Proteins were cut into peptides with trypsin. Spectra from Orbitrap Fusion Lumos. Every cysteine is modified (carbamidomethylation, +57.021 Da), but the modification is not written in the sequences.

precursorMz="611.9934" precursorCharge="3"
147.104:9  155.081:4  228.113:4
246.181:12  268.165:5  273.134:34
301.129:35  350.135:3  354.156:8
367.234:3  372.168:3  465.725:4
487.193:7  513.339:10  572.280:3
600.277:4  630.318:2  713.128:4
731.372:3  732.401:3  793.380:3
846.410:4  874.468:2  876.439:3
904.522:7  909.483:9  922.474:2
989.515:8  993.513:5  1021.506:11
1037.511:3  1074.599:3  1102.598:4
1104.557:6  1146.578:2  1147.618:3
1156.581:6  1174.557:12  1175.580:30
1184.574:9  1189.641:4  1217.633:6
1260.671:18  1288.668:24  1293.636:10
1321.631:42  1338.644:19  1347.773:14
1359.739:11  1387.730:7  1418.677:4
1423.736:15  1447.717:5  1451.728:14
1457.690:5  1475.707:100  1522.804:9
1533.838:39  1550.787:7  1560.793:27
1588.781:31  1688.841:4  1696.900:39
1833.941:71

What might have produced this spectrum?
HYADLSSRPFFPGLVK (confidence 0.99)

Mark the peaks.
155.081 → internal-PG
246.181 → y2
268.165 → internal-PGL
273.134 → a2
301.129 → b2
350.135 → internal-YAD
354.156 → b3-H2O
367.234 → internal-PGLV
372.168 → b3
465.725 → b8²⁺
487.193 → b4
513.339 → y5
572.280 → a5
600.277 → b5
904.522 → y8
1174.557 → b10
1293.636 → a11
1321.631 → b11
1347.773 → y12
1418.677 → b12
1447.717 → a13
1457.690 → b13-H2O
1475.707 → b13
1533.838 → y14
1560.793 → a14
1588.781 → b14
1696.900 → y15

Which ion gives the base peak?
m/z 1475.707 is identified as b13, representing the first 13 residues (HYADLSSRPFFPG), charge 1+.

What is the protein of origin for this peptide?
Nucleoside diphosphate kinase (g.6984, A0A1B6FKS2, Cuerna arida), residues 68 to 83.